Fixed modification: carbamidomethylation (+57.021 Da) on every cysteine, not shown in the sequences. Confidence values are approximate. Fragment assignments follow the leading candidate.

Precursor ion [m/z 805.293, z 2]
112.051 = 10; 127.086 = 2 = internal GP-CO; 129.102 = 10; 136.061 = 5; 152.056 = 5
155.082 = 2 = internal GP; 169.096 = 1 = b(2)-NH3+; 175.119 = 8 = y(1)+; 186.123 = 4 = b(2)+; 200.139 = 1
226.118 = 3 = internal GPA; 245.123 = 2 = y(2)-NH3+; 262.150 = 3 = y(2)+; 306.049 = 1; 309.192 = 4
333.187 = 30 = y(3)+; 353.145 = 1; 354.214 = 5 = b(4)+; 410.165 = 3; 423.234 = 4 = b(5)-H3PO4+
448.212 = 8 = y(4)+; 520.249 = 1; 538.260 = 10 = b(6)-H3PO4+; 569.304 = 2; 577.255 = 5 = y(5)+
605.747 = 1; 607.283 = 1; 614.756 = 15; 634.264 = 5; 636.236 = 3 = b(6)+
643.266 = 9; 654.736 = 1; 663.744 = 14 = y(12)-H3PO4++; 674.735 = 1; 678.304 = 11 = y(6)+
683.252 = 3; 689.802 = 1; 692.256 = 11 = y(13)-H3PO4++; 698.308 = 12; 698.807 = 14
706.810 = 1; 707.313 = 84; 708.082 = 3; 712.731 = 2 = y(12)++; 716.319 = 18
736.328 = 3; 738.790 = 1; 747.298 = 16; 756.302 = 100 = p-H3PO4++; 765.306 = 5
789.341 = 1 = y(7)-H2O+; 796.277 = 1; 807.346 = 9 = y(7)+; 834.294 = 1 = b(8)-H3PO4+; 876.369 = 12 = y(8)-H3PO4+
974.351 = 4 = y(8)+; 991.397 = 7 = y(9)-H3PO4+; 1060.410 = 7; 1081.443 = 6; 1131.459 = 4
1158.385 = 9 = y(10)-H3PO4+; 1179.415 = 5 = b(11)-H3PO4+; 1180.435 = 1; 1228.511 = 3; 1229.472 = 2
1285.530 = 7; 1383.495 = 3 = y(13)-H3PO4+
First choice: KGPAS(ph)DS(ph)ETEDASR
Estimated probability: 99%
Intensity explained: 51%; Cleavages seen: 10 of 13; Neutral mass: 1608.571 Da; Order not fixed by the main ion series: K1-G2, P3-A4, S5-D6

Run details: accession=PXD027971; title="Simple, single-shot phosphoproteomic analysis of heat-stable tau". The study covers Macaca mulatta and Rattus norvegicus. Heat-stable (boiled, high salt, beta-mercaptoethanol) brain lysate; DTT or TCEP reduction, iodoacetamide alkylation, trypsin digestion, C18 desalting; total or TiO2-enriched phosphopeptides; nanoAcquity C18 140 min gradient, Q Exactive Plus, top-20 DDA HCD. Conditions of this sample: material: dorsolateral prefrontal cortex; time: 15.5 years of age; age group: young; extract: heat-stable fraction, TiO2 phosphopeptide enrichment. Digestion was done with trypsin.